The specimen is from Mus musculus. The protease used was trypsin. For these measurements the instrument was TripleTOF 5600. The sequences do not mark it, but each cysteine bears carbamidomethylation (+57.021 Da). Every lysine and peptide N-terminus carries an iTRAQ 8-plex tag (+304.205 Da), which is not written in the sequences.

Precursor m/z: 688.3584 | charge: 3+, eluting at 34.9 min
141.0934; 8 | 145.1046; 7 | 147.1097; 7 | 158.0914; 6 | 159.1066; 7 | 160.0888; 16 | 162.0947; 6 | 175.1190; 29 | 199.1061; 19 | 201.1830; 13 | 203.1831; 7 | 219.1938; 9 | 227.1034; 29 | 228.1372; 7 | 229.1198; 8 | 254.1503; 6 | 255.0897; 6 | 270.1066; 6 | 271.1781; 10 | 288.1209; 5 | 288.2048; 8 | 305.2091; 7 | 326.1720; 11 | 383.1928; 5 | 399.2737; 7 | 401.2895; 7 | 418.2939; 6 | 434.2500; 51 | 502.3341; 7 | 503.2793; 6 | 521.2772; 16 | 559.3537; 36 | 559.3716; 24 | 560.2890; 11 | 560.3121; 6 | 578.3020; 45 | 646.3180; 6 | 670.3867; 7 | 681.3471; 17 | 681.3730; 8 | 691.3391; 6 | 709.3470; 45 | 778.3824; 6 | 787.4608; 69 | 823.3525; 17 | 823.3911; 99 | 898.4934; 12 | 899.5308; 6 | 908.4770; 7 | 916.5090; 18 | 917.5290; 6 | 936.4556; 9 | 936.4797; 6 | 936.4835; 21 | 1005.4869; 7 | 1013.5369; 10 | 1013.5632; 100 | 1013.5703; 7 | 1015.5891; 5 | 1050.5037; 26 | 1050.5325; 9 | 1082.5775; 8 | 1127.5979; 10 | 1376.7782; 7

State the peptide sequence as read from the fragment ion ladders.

A neutral mass of 2062.053 Da follows from the precursor at m/z 688.3584 with charge 3+.

y ladder from the C-terminus, baseline water + proton = 19.018:
y1 175.1190: +156.1012 = R
y2 288.2048: +113.0858 = L/I
y3 401.2895: +113.0847 = L/I
y4 502.3341: +101.0446 = T
y5 559.3537: +57.0196 = G
y7 787.4608: +228.1071 = tentatively D + L/I, or E + V, or M + P, order unknown
y8 916.5090: +129.0482 = E
y9 1013.5632: +97.0542 = P
y10 1127.5979: +114.0347 = N
Subtract the last y ion from the whole peptide (MH+): 935.46 = an open gap

b series, N-terminal end first, starting from the mass of a proton (1.007):
b1 434.2500: +433.2427 = E with the terminal +304.21
b2 521.2772: +87.0272 = S
b3 578.3020: +57.0248 = G
b4 709.3470: +131.0450 = M
b5 823.3911: +114.0441 = N
b6 936.4797: +113.0886 = L/I
b7 1050.5325: +114.0528 = N

What the steps support is ESGMNLNPE{228.1071}GTLLR; they leave the rest open. L = Leu or Ile.

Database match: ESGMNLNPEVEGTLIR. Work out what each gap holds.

The gap of 228.1071 is VE, calculated 228.111.
The whole peptide comes to 2062.067 Da, against 2062.053 measured.

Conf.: high
Ions assigned: [(158.09, "y1-NH3+"), (175.12, "y1+"), (199.11, "int PE-CO"), (227.10, "int PE"), (229.12, "int EV"), (270.11, "int EGT-H2O"), (271.18, "y2-NH3+"), (288.12, "int EGT"), (288.20, "y2+"), (326.17, "int PEV"), (401.29, "y3+"), (434.25, "b1+"), (502.33, "y4+"), (503.28, "b2-H2O+"), (521.28, "b2+"), (559.35, "y5+"), (560.29, "b3-H2O+"), (578.30, "b3+"), (670.39, "y6-H2O+"), (691.34, "b4-H2O+"), (709.35, "b4+"), (787.46, "y7+"), (823.39, "b5+"), (898.49, "y8-H2O+"), (908.48, "a6+"), (916.51, "y8+"), (936.48, "b6+"), (1013.56, "y9+"), (1050.53, "b7+"), (1127.60, "y10+")]